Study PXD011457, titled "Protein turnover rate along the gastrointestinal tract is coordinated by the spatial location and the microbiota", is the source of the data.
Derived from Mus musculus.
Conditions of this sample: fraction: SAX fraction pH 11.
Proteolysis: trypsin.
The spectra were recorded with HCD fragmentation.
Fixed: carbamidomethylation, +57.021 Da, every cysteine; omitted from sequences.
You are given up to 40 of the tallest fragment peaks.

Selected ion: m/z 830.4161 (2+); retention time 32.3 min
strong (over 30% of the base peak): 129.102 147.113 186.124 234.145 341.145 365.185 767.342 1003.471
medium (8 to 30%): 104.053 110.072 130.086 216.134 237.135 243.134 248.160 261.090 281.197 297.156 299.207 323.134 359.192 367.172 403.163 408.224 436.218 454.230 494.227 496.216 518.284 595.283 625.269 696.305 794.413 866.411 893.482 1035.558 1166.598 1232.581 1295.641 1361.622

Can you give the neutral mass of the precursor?
It comes to 1658.818 Da, via (m/z − 1.00728) × 2.

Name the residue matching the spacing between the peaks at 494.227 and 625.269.
Measured gap 131.042 versus residue mass 131.040: a match to methionine (M).

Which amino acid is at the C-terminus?
Lysine (K).

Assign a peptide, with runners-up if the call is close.
GKIETQHVAAMEMSK, near certain

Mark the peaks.
M immonium 104.053
H immonium 110.072
y1-H2O 129.102
y1-NH3 130.086
y1 147.113
b2 186.124
y2-H2O 216.134
y2 234.145
internal-HV 237.135
internal-IE 243.134
internal-ME 261.090
b3-H2O 281.197
b3 299.207
y3 365.185
internal-TQH 367.172
internal-AAME 403.163
y4 494.227
internal-ETQH 496.216
b10(2+) 518.284
y5 625.269
y6 696.305
y7 767.342
b7 794.413
y8 866.411
b8 893.482
y9 1003.471
b10 1035.558
b11 1166.598
y11 1232.581
b12 1295.641
y12 1361.622

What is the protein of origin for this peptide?
Hexokinase HKDC1 (Hkdc1, Q91W97), residues 332 to 346.

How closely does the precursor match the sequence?
Expected m/z 830.4133; deviation +3.4 ppm.